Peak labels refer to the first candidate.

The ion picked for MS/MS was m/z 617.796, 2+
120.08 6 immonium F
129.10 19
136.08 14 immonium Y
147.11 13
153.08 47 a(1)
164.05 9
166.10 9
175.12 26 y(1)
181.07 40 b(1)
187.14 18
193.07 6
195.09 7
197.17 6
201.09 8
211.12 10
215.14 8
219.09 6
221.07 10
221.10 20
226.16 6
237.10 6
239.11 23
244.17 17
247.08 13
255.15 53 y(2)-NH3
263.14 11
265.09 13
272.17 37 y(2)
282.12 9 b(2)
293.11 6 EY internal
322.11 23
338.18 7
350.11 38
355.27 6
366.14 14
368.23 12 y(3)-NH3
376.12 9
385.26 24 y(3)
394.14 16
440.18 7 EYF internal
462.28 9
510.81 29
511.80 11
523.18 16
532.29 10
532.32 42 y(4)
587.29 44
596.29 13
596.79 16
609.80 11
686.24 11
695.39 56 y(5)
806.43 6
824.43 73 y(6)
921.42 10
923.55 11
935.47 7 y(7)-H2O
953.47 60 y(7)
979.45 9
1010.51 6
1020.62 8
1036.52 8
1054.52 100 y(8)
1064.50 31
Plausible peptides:
1) [Carbamyl]-HTEEYFLPR, probability 0.99
Modifications: carbamylation on the N-terminus
Elemental formula: C56H79N15O17
Theoretical neutral mass: 1233.5778 Da
Explained intensity: 50%
Cleavages seen: 8 of 8
Protein's organism: Homo sapiens
Residues whose order the peaks leave open: none

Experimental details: The sample material stems from Homo sapiens. Conditions of this sample: clinical group: histologically normal; time: adult; material: monocytes; extract: basic reversed-phase peptide fractionation; method: basic reversed-phase fractionation, LTQ Orbitrap Elite; fraction: 17. The protease used was trypsin. MS2 fragmentation method: HCD.